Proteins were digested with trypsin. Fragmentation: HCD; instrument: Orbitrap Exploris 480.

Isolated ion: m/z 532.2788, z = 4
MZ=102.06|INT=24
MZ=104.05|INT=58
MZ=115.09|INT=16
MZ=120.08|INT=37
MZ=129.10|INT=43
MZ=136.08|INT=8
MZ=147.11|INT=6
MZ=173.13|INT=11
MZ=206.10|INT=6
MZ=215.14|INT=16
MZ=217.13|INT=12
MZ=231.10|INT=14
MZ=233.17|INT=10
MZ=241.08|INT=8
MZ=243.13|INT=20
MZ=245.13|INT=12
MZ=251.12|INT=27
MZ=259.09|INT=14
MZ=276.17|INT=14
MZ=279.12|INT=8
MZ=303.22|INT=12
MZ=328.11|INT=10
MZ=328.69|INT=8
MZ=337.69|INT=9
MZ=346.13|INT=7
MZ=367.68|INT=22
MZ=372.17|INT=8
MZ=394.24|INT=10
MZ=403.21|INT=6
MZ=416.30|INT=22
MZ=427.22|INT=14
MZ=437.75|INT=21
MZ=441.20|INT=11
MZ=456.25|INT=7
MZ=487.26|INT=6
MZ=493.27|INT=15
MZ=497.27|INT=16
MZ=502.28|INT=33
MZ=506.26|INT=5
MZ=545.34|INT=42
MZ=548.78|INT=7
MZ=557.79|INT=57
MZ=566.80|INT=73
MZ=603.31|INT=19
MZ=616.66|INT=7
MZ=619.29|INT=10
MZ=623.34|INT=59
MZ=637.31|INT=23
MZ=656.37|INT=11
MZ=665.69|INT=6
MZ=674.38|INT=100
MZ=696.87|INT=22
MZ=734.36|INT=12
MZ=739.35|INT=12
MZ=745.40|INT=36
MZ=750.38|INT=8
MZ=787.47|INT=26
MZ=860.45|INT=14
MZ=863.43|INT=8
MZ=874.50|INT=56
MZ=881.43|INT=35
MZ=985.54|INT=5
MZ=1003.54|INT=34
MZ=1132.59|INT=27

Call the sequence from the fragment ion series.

Precursor record: m/z 532.2788 | charge 4+ | neutral mass 2125.086 Da.

The y series goes from the C-terminus, and its starting value is water plus a proton (19.018):
y1 147.11: +128.09 = K
y2 303.22: +156.11 = R
y3 416.30: +113.08 = L/I
y4 545.34: +129.04 = E
y5 674.38: +129.04 = E
y6 787.47: +113.09 = L/I
y7 874.50: +87.03 = S
y8 1003.54: +129.04 = E
y9 1132.59: +129.05 = E
MH+ exceeds the last y ion by 993.50, corresponding to an open gap

Starting from a proton (1.007), the b series reads from the N-terminus:
b2 279.12: +278.11 = a gap that could be F + M
b 637.31: +358.19 = an open gap
b 734.36: +97.05 = P
b 881.43: +147.07 = F

The complement of y 1132.59 lies 113.08 from b 881.43: L/I

These singly charged ions give only part of the sequence: (278.11 Da)(358.19 Da)PFLEESLEELRK. Read L as L or I.

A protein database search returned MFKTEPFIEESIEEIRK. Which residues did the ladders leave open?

The gap of 278.11 is MF, calculated 278.109.
The gap of 358.19 is KTE, calculated 358.185.
Its calculated mass is 2125.077 Da, and the precursor gives 2125.086.

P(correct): 99%
What each peak is:
  102.06 imm. E
  104.05 imm. M
  120.08 imm. F
  129.10 y1-H2O
  147.11 y1
  215.14 internal IE-CO
  217.13 internal PF-CO
  231.10 internal TE
  241.08 internal EE-H2O
  243.13 internal IE
  245.13 internal PF
  251.12 a2
  259.09 internal EE
  276.17 internal FK
  279.12 b2
  303.22 y2
  328.11 internal EES-H2O
  328.69 y5-H2O 2+
  337.69 y5 2+
  346.13 internal EES
  367.68 b6 2+
  394.24 y6 2+
  416.30 y3
  437.75 y7 2+
  456.25 internal KTEP
  487.26 internal EPFI
  493.27 y8-H2O 2+
  497.27 y12 3+
  502.28 y8 2+
  506.26 internal FKTE
  545.34 y4
  557.79 y9-H2O 2+
  566.80 y9 2+
  616.66 y15 3+
  619.29 b5-H2O
  623.34 y10 2+
  637.31 b5
  656.37 y5-H2O
  665.69 y16 3+
  674.38 y5
  696.87 y11 2+
  734.36 b6
  745.40 y12 2+
  787.47 y6
  860.45 y14 2+
  874.50 y7
  881.43 b7
  985.54 y8-H2O
  1003.54 y8
  1132.59 y9